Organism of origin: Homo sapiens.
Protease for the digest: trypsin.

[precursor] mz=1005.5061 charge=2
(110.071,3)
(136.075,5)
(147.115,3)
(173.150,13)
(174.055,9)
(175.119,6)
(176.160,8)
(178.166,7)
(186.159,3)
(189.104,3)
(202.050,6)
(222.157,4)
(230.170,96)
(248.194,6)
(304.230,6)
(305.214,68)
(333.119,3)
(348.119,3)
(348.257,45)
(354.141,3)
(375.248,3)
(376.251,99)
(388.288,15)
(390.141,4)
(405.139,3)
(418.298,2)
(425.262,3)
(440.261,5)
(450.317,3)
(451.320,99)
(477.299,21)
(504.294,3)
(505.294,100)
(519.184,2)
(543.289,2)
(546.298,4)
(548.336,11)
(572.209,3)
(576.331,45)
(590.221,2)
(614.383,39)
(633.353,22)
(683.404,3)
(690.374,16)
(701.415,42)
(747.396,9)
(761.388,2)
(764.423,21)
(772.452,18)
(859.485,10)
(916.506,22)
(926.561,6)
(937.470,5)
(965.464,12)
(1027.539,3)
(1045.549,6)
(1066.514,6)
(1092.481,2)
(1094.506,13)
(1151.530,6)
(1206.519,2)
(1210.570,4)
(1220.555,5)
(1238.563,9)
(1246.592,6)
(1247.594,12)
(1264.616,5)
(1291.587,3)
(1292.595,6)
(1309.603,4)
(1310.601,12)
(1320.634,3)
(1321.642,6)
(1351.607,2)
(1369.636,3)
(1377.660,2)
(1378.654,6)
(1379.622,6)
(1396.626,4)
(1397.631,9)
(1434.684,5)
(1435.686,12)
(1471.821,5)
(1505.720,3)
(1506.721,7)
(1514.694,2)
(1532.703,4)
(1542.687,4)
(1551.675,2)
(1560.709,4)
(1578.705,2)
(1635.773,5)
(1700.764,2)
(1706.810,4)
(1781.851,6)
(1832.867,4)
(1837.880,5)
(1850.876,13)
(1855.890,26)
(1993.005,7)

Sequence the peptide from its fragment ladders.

Given a precursor m/z of 1005.5061 and a charge of 2+, the neutral mass equals 2008.998 Da.

y ladder from the C-terminus, baseline water + proton = 19.018:
y1 451.320: +432.302 = K(+304.21)
y2 614.383: +163.063 = Y
y3 701.415: +87.032 = S
y4 772.452: +71.037 = A
y5 859.485: +87.033 = S
y6 916.506: +57.021 = G
y7 1045.549: +129.043 = E
y9 1320.634: +275.085 = a gap that could be M(+15.99) + Q
y10 1377.660: +57.026 = G
y11 1434.684: +57.024 = G
y12 1505.720: +71.036 = A
Last y ion to MH+: 504.28 = a gap that could be A + E, after taking off the terminal +304.21

b ladder (N-terminus first), start = proton (1.007):
b1 376.251: +375.244 = A with the terminal +304.21
b2 505.294: +129.043 = E
b3 576.331: +71.037 = A
b4 633.353: +57.022 = G
b5 690.374: +57.021 = G
b6 747.396: +57.022 = G
b? 965.464: +218.068 = a gap that could be A + M(+15.99), or M + S
b? 1094.506: +129.042 = E
b? 1151.530: +57.024 = G
b? 1238.563: +87.033 = S
b? 1309.603: +71.040 = A
b? 1396.626: +87.023 = S
Subtracting water and the last b ion from MH+: 595.37 = a gap that could be K(+304.21) + Y

Result: (+304.21)-AEAGGG<218.068>EGSASYK(+304.21), incomplete where a mass is shown.

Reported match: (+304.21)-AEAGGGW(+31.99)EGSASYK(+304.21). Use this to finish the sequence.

W(+31.99) weighs 218.069, for the gap of 218.068.
Calculated mass 2008.999 Da; observed 2008.998 Da.

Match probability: 90%
Interpreted peaks:
136.075,imm Y
305.214,cleaved tag
333.119,GGW(+31.99) internal
348.119,W(+31.99)E internal
348.257,a(1)
376.251,b(1)
390.141,GGGW(+31.99) internal
405.139,GW(+31.99)E internal
451.320,y(1)
477.299,a(2)
505.294,b(2)
548.336,a(3)
576.331,b(3)
614.383,y(2)
633.353,b(4)
683.404,y(3)-18
690.374,b(5)
701.415,y(3)
747.396,b(6)
772.452,y(4)
859.485,y(5)
916.506,y(6)
937.470,a(7)
965.464,b(7)
1027.539,y(7)-18
1045.549,y(7)
1066.514,a(8)
1094.506,b(8)
1151.530,b(9)
1210.570,a(10)
1220.555,b(10)-18
1238.563,b(10)
1246.592,y(8)-17
1291.587,b(11)-18
1309.603,b(11)
1320.634,y(9)
1377.660,y(10)
1396.626,b(12)
1434.684,y(11)
1505.720,y(12)